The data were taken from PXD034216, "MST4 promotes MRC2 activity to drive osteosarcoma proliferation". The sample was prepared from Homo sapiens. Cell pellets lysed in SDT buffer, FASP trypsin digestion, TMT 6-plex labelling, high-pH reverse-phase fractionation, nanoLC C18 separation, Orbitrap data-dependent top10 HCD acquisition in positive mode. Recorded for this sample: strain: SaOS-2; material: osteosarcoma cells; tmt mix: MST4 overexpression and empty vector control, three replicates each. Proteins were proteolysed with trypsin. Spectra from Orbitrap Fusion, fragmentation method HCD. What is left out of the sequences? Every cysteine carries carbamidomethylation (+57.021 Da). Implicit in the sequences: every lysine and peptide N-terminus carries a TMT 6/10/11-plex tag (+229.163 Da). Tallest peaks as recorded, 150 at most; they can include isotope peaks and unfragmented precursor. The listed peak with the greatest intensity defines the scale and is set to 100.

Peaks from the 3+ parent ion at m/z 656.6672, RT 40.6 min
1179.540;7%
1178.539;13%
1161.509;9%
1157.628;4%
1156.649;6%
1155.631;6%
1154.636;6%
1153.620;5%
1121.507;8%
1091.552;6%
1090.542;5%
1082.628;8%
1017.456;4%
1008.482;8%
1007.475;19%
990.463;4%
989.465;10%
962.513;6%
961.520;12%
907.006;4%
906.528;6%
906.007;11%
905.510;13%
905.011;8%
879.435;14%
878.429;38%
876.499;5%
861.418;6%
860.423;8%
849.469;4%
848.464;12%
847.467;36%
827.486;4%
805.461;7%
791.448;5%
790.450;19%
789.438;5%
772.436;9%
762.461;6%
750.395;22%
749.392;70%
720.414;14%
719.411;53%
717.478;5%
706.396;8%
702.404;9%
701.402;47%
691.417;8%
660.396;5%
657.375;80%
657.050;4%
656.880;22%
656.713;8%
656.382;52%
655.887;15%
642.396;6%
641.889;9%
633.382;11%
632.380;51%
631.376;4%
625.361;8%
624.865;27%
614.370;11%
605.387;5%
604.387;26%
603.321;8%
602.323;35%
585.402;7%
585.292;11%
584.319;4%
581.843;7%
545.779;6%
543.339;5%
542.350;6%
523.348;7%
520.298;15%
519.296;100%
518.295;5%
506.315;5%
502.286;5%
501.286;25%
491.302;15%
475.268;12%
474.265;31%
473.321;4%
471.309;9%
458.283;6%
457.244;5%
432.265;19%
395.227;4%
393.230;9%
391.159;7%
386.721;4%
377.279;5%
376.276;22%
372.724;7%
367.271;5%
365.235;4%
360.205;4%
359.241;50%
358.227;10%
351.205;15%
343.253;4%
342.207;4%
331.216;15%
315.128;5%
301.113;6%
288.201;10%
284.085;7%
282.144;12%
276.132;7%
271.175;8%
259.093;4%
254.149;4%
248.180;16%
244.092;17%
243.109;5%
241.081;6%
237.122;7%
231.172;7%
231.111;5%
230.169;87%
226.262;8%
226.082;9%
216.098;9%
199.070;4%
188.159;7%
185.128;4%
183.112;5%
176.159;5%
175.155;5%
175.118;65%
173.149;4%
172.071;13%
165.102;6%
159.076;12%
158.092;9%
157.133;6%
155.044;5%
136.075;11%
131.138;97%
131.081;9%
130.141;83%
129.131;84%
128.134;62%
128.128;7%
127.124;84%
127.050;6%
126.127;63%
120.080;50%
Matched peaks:
* 519.296 = b3
* 131.138 = tag reporter
* 230.169 = cleaved tag
* 127.124 = tag reporter
* 129.131 = tag reporter
* 130.141 = tag reporter
* 749.392 = y6
* 175.118 = y1
* 126.127 = tag reporter
* 128.134 = tag reporter
* 719.411 = b5
* 632.380 = b4
* 120.080 = immonium F
* 359.241 = y3
* 701.402 = b5-H2O
* 878.429 = y7
* 847.467 = b7
* 602.323 = y5
* 474.265 = y4
* 604.387 = a4
* 501.286 = b3-H2O
* 750.395 = y6 isotope
* 790.450 = b6
* 1007.475 = y8
* 432.265 = b2
* 244.092 = internal NE
* 520.298 = b3 isotope
* 331.216 = b1
* 491.302 = a3
* 720.414 = b5 isotope
* 879.435 = y7 isotope
* 172.071 = internal GN
* 1178.539 = y10
* 848.464 = b7 isotope
* 159.076 = internal SA
* 475.268 = y4 isotope
* 961.520 = b8
* 585.292 = y5-NH3
* 633.382 = b4 isotope
* 614.370 = b4-H2O
* 989.465 = y8-H2O
* 288.201 = y2
* 1161.509 = y10-NH3
* 772.436 = b6-H2O
* 158.092 = y1-NH3
* 702.404 = b5-H2O isotope
* 216.098 = internal SAG
* 131.081 = internal SA-CO
* 226.082 = internal NE-H2O
* 860.423 = y7-H2O
* 1008.482 = y8 isotope
* 691.417 = a5
* 271.175 = y2-NH3
* 1121.507 = y9
* 391.159 = internal FQD
* 231.172 = cleaved tag isotope
* 128.128 = tag reporter
* 1179.540 = y10 isotope
* 276.132 = internal FQ
* 157.133 = internal AI-CO
* 1091.552 = b9 isotope
* 301.113 = internal GNE
* 241.081 = internal EE-H2O
* 315.128 = internal QDA
* 791.448 = b6 isotope
* 243.109 = internal AGN
* 1090.542 = b9
* 457.244 = y4-NH3
* 502.286 = b3-H2O isotope
* 605.387 = a4 isotope
* 342.207 = y3-NH3
* 584.319 = y5-H2O
* 185.128 = internal AI
* 259.093 = internal EE
* 849.469 = b7 2nd isotope
* 990.463 = y8-H2O isotope
Assignment: TTSISAGNEEFQDAIR, 0.99
Mass error: -0.1 ppm | Cleavages seen: 15 of 15 | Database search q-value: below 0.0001 | From protein: Centrosomal protein of 76 kDa (CEP76, Q8TAP6) | Observed mass: 1966.980 Da | Stretches of unproven order: none